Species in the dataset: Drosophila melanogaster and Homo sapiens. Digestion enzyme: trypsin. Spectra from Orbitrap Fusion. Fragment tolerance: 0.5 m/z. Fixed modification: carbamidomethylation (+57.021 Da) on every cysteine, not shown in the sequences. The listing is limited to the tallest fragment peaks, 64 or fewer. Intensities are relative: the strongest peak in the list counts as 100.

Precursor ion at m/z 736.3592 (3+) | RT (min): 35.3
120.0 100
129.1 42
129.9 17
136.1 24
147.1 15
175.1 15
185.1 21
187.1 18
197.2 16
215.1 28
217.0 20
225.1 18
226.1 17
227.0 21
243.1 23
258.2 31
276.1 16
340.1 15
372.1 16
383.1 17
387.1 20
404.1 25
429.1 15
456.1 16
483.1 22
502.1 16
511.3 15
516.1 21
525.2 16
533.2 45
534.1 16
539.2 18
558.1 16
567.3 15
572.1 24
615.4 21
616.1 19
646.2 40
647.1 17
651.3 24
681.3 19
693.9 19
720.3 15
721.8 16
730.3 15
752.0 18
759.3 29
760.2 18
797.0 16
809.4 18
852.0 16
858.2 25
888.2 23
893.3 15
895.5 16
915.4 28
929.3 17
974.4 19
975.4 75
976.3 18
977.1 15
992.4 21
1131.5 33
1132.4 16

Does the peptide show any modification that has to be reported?
No modification to report.

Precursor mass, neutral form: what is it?
The calculation (m/z − 1.00728) × 3 returns 2206.056 Da.

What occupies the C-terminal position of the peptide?
The residue is lysine (K).

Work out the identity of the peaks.
147.1	y1 +K
276.1	y2 +E
404.1	y3 +Q
533.2	y4 +E
646.2	y5 +L
759.3	y6 +I
888.2	y7 +E
975.4	y8 +S
1131.5	y10 +GV
243.1	b2 +EL
372.1	b3 +E
858.2	b7
929.3	b8 +A
567.3	b10 2+ +FG
129.1	y1-H2O
387.1	y3-NH3
516.1	y4-NH3
225.1	b2-H2O
483.1	b4-H2O
651.3	b12-H2O 2+
893.3	b16-H2O 2+
215.1	a2
730.3	parent-H2O 3+
120.0	immonium F
534.1	y4 13C
647.1	y5 13C
760.2	y6 13C
976.3	y8 13C
1132.4	y10 13C

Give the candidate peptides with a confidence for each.
1. ELEELDEAFGVSEILEQEK (99%)